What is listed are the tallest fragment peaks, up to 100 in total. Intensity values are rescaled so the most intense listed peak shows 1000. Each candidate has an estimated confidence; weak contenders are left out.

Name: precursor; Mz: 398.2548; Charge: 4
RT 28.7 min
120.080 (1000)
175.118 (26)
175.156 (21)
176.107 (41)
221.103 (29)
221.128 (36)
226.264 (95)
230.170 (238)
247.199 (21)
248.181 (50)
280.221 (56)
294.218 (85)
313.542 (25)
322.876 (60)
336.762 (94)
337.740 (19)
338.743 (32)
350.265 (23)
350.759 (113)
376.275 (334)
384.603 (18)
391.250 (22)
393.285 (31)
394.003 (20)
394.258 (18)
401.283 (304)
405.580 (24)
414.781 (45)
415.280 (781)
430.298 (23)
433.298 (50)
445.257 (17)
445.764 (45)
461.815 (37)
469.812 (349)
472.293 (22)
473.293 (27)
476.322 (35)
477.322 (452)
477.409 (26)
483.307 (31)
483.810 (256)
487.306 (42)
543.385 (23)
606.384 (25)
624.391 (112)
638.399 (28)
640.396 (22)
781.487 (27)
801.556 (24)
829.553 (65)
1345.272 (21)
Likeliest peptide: (tmt)-K(tmt)LEHFTK(tmt) (secure)
Molecular formula: C66[13C]12H127N14[15N]3O17; Theoretical neutral mass: 1588.9909 Da; Cleavages seen: 6 of 6; Protein: F-actin-uncapping protein LRRC16A (CARMIL1, Q5VZK9); Protein positions: 981-987; Species: Homo sapiens; Neutral mass: 1588.990 Da; Residues the ladder does not order: none
Assignments: 376.275 [y1]; 477.322 [y2]; 624.391 [y3]; 294.218 [b1^2]; 350.759 [b2^2]; 829.553 [b3]; 415.280 [b3^2]; 483.810 [b4^2]; 322.876 [b4^3]; 405.580 [b6^3]; 606.384 [y3-H2O]; 801.556 [a3]; 120.080 [immonium F]; 230.170 [whole tag]

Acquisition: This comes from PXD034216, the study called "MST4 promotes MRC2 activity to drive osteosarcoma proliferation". The sample analysed here came from Homo sapiens. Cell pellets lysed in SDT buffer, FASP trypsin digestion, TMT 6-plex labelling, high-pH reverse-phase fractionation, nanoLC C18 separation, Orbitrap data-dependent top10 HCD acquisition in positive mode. The sample: strain: SaOS-2; material: osteosarcoma cells; tmt mix: MST4 overexpression and empty vector control, three replicates each. Digestion enzyme: trypsin. Run on Orbitrap Fusion, fragmented with HCD.